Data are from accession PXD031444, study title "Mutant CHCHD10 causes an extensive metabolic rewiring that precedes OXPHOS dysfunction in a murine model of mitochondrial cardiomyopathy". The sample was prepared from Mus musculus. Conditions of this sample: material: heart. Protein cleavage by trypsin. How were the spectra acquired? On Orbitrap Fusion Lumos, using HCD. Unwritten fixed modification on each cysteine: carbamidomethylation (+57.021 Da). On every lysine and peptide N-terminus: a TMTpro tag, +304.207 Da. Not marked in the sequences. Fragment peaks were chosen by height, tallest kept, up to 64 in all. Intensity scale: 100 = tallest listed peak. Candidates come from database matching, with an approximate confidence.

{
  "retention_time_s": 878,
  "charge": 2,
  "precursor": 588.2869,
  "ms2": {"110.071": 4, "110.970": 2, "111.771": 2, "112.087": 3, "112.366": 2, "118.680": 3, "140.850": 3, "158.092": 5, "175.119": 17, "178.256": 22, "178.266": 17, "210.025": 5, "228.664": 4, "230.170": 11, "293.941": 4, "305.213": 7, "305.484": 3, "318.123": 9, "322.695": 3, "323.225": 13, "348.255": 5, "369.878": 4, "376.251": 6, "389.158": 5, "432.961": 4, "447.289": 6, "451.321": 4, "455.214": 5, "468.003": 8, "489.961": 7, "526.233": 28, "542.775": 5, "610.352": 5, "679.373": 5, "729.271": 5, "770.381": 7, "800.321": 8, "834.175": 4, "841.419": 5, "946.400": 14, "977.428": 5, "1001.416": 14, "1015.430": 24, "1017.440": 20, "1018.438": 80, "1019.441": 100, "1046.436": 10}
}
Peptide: AAYCACR [confident, 99%]
PTMs: only the fixed ones
Residues whose order the peaks leave open: none
Peaks accounted for: 112.087 = imm R-NH3, 158.092 = y1-NH3+, 175.119 = y1+, 305.213 = cleaved tag, 318.123 = y2-NH3+, 348.255 = a1+, 376.251 = b1+, 389.158 = y3-NH3+, 447.289 = b2+, 610.352 = b3+, 770.381 = b4+, 800.321 = y6+, 841.419 = b5+